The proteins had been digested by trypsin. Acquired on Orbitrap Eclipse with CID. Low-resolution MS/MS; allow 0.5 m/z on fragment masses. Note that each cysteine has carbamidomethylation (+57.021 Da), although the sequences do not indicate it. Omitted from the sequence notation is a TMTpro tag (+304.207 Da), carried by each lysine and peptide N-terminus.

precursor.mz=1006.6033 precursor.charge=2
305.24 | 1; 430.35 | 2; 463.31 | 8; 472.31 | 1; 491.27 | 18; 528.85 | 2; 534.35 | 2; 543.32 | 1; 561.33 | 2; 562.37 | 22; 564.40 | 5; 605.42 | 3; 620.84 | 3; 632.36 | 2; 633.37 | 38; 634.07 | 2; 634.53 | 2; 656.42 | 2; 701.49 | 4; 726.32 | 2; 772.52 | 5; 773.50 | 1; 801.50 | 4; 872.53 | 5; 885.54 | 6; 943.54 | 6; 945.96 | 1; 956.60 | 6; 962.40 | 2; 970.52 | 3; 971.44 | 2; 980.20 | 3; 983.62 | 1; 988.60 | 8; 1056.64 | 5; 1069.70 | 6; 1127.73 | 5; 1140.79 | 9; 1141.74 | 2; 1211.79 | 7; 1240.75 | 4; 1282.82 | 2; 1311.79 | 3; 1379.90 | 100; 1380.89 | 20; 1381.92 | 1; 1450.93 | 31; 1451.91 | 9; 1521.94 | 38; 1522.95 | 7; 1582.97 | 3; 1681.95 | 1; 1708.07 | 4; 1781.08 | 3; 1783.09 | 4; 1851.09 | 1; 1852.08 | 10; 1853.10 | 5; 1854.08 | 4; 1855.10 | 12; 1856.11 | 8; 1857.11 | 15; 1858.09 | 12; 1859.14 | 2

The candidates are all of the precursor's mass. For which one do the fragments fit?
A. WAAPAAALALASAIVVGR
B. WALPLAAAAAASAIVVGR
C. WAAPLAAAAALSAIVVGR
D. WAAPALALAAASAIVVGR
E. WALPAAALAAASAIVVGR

A (WAAPAAALALASAIVVGR). Per candidate, the matched b and y ions number 27 for A, 21 for B, 19 for C, 19 for D and 15 for E.

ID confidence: secure
Fragment ions: 430.35 (y(4)); 463.31 (a(1)); 491.27 (b(1)); 534.35 (a(2)); 543.32 (y(5)); 562.37 (b(2)); 605.42 (a(3)); 633.37 (b(3)); 701.49 (y(7)); 772.52 (y(8)); 801.50 (b(5)); 872.53 (b(6)); 885.54 (y(9)); 943.54 (b(7)); 956.60 (y(10)); 1056.64 (b(8)); 1069.70 (y(11)); 1127.73 (b(9)); 1140.79 (y(12)); 1141.74 (y(12) M+1); 1211.79 (y(13)); 1240.75 (b(10)); 1282.82 (y(14)); 1311.79 (b(11)); 1379.90 (y(15)); 1380.89 (y(15) M+1); 1450.93 (y(16)); 1521.94 (y(17)); 1522.95 (y(17) M+1); 1582.97 (b(14)); 1681.95 (b(15)); 1781.08 (b(16))